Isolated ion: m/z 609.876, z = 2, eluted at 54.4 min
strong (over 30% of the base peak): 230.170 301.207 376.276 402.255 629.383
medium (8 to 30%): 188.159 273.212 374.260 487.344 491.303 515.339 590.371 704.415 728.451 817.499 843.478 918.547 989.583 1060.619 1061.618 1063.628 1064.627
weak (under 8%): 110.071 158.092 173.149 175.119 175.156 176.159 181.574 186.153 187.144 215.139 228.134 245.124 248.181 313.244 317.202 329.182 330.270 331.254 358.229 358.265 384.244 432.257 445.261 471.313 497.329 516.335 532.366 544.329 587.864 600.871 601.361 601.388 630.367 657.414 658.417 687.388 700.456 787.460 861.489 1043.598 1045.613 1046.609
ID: [TMT6plex]-ATLNVDK[TMT6plex] (high)
Elemental formula: C48[13C]8H97N11[15N]2O16; Matched intensity: 70%; Bonds covered: 6 of 6; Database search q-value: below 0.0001
Fragment ions:
187.144  internal-TL-CO
215.139  internal-TL
228.134  internal-LN
230.170  cleaved tag
273.212  a1
301.207  b1
329.182  internal-TLN
358.265  y1-H2O
374.260  a2
376.276  y1
384.244  b2-H2O
402.255  b2
487.344  a3
491.303  y2
497.329  b3-H2O
515.339  b3
590.371  y3
600.871  precursor-H2O++
601.361  precursor-NH3++
601.388  a4
629.383  b4
687.388  y4-NH3
700.456  a5
704.415  y4
728.451  b5
817.499  y5
843.478  b6
918.547  y6
Another precursor seems to contribute: [TMT6plex]-SQVIEGISR (2+, m/z 609.36): y1 175.119, y4 432.257, b2 445.261, b3 544.329, b4 657.414, b8 1043.598

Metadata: This sample is of Mus musculus origin. Protease used: trypsin. Instrument: Orbitrap Eclipse (fragmentation by HCD).